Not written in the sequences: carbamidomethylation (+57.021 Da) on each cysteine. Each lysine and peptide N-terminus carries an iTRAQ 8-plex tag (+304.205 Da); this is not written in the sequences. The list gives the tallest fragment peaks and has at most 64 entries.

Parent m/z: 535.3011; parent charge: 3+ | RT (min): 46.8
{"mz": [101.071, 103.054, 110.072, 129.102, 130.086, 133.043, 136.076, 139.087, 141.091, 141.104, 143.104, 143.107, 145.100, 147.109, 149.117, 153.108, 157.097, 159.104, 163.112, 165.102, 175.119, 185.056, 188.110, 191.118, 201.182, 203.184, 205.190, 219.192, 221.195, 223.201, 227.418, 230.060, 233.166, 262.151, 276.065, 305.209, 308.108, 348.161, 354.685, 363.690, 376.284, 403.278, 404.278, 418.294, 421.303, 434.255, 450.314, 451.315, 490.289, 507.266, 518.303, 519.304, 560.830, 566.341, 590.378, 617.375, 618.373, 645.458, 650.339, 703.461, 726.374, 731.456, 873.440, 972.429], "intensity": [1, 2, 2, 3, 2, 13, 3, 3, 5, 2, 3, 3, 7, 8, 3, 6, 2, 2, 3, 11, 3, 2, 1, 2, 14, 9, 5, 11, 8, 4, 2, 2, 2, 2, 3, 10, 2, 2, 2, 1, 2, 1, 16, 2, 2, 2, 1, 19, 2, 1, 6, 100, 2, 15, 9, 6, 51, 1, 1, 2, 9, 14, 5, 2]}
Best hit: VDVIFCDK, probability 99%
Modifications: only the fixed ones
Mass error: -5.4 ppm
Backbone bonds with an ion: 7 of 7
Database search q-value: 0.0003
Precursor neutral mass: 1602.881 Da
Order not shown by the fragments: none
Labelled peaks: immonium C(cam) = 133.043, internal CD = 276.065, intact tag = 305.209, y3-H2O++ = 354.685, y3++ = 363.690, a1 = 376.284, b1 = 404.278, y1 = 451.315, b2 = 519.304, y2 = 566.341, a3 = 590.378, b3 = 618.373, a4 = 703.461, y3 = 726.374, b4 = 731.456, y4 = 873.440

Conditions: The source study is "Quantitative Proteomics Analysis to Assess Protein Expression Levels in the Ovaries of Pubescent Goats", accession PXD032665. The biological source of the sample is Capra hircus. Conditions of this sample: strain: Anhui white goat; material: ovary; itraq mix: prepubertal and pubertal ovaries. Protease used: trypsin. For these measurements the instrument was Q Exactive HF.